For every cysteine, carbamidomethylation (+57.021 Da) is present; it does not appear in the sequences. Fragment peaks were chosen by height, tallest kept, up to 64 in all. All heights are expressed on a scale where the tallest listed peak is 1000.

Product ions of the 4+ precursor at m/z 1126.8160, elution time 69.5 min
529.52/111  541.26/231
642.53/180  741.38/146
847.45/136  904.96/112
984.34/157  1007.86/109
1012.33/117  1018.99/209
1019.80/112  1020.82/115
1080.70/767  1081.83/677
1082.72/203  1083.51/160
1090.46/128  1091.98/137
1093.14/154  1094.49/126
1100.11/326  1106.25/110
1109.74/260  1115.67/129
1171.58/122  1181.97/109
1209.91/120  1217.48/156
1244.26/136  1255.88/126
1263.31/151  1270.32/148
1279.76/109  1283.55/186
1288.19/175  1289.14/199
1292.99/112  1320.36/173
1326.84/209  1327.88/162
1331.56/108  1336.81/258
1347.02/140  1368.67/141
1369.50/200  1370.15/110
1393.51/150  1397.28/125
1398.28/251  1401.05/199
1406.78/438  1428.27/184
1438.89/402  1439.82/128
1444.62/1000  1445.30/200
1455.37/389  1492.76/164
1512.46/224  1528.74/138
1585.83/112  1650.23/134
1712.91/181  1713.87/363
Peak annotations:
529.52 y4+
1080.70 y9+
1336.81 y11+ +QQ
1283.55 b11+
1091.98 b19++
1428.27 b26++
1712.91 b31++
1406.78 b38+++
642.53 y5+ or b11++
Best candidate: DVDMAKEMSEFTKNN(+0.98)ILSQASQAMLAQANQQPQNVLQLLR
How sure: long shot
Other possibilities: DVDMAKEMSEFTKN(+0.98)NILSQASQAMLAQANQQPQNVLQLLR [long shot]; DVDMAKEMSEFTKNNILSQ(+0.98)ASQAMLAQANQQPQNVLQLLR [long shot]
Precursor neutral mass: 4503.235 Da

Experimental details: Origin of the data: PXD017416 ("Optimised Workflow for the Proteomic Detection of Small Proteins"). Taxonomy: Bacillus subtilis subsp. subtilis str. 168. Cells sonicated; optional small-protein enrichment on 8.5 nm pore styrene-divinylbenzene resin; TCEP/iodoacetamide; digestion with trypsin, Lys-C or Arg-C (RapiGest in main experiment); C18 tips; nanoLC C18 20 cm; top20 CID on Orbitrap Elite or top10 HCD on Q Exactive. Conditions of this sample: strain: 168 trp+; material: cells (intracellular proteins); extract: Arg-C digest; method: LTQ Orbitrap Elite, CID. Cleavage enzyme: trypsin. The spectra were recorded with CID fragmentation. Fragment tolerance: 0.5 m/z.